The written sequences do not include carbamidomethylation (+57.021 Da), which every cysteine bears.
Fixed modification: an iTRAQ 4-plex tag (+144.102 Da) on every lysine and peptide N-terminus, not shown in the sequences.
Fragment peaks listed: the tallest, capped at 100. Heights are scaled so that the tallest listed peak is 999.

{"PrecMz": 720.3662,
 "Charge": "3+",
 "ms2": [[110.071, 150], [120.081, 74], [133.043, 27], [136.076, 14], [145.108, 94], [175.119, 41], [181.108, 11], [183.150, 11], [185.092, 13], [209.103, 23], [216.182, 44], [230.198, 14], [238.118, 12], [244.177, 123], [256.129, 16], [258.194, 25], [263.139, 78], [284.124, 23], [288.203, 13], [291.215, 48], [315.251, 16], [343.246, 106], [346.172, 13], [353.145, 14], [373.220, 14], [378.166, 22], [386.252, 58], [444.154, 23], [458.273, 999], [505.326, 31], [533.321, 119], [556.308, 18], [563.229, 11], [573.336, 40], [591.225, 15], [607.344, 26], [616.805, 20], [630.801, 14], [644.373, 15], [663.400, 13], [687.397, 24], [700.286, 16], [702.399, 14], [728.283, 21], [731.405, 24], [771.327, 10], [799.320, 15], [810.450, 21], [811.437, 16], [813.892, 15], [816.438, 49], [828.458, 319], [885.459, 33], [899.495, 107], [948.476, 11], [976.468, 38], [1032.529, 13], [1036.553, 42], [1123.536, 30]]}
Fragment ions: y_1 = 175.119 | y_5 = 573.336 | y_6 = 644.373 | y_7 = 731.405 | y_8 = 828.458 | y_9 = 899.495 | y_10 = 1036.553 | y_15++ = 813.892 | b_1 = 258.194 | b_2 = 386.252 | b_3 = 533.321 | b_5 = 687.397 | b_6 = 816.438 | b_7 = 976.468 | b_8 = 1123.536 | b_9++ = 630.801 | y_3-NH3 = 346.172 | y_4-H2O = 458.273 | y_5-NH3 = 556.308 | y_8-H2O = 810.450 | y_8-NH3 = 811.437 | a_1 = 230.198 | a_3 = 505.326 | a_7 = 948.476 | internal-HA-CO = 181.108 | internal-PS = 185.092 | internal-HA = 209.103 | internal-APS-H2O = 238.118 | internal-APS = 256.129 | internal-PGE = 284.124 | internal-PGEC = 444.154 | internal-PGECF = 591.225 | internal-PGECFH = 728.283 | immonium H = 110.071 | immonium F = 120.081 | immonium C(cam) = 133.043 | tag ion = 145.108
Best candidate: IQFPGECFHAPSAPITSR
Estimated confidence: very high
Modifications: only the fixed ones
Molecular formula: C94[13C]3H147N26[15N]O27S
Calculated mass: 2158.0751 Da
Intensity explained: 79%
Cleavages seen: 13 of 17
Protein match: Cilia- and flagella-associated protein 276 (Cfap276, Q9DAD0)
Residues: 107-124
Stretches of unproven order: P4-G5, P14-S17

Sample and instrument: The material is from Mus musculus. Experimental condition: material: sperm; itraq mix: Cmtm4 knockout and wild type. Protease: trypsin. The instrument used was Q Exactive.